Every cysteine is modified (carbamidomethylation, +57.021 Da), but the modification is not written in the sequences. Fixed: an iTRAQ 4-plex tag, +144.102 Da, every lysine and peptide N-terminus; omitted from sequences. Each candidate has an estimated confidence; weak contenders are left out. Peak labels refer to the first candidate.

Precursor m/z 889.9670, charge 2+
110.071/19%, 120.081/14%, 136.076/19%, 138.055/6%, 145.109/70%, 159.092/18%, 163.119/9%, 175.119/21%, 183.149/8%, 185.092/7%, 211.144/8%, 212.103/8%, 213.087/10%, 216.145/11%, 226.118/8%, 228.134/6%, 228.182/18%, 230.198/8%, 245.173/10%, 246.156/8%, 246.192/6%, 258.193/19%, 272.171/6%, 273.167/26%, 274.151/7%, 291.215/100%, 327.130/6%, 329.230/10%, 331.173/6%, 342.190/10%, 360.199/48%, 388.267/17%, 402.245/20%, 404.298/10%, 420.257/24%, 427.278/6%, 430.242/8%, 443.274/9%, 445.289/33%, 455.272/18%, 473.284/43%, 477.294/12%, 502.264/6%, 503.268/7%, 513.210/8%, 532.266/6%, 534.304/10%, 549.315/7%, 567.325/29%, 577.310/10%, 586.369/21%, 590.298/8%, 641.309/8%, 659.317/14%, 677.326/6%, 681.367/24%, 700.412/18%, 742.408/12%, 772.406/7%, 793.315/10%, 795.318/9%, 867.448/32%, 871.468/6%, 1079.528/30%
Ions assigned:
ion	m/z
imm. F	120.081
whole tag	145.109
imm. W	159.092
internal-PD-CO	185.092
internal-NP	212.103
internal-PD	213.087
internal-IN	228.134
a1	245.173
b1	273.167
y1	291.215
internal-NPD	327.130
b2-H2O	342.190
b2	360.199
y2-H2O	402.245
y2	420.257
a3	445.289
b3-H2O	455.272
b3	473.284
internal-NPDW	513.210
y3-H2O	549.315
y3	567.325
b4	586.369
y4	681.367
b5	700.412
y5	867.448
y7	1079.528
Leading candidate: QSIINPDWNFEK
Confidence: 0.99
Elemental formula: C76[13C]6H123N19[15N]2O23 | Monoisotopic mass: 1777.9243 Da | Error: -2.7 ppm | Cleavages seen: 10 of 11 | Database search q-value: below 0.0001 | From protein: Vesicle-fusing ATPase (Nsf, P46460) | Residues: 206-217 | Species: Mus musculus | Order not shown by the fragments: P6-D7

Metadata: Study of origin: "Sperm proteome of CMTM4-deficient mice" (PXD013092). The sample comes from Mus musculus. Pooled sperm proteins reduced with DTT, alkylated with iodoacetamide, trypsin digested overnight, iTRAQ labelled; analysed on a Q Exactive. Sample details: material: sperm; itraq mix: Cmtm4 knockout and wild type. The digest was prepared with trypsin. Acquisition was done on Q Exactive.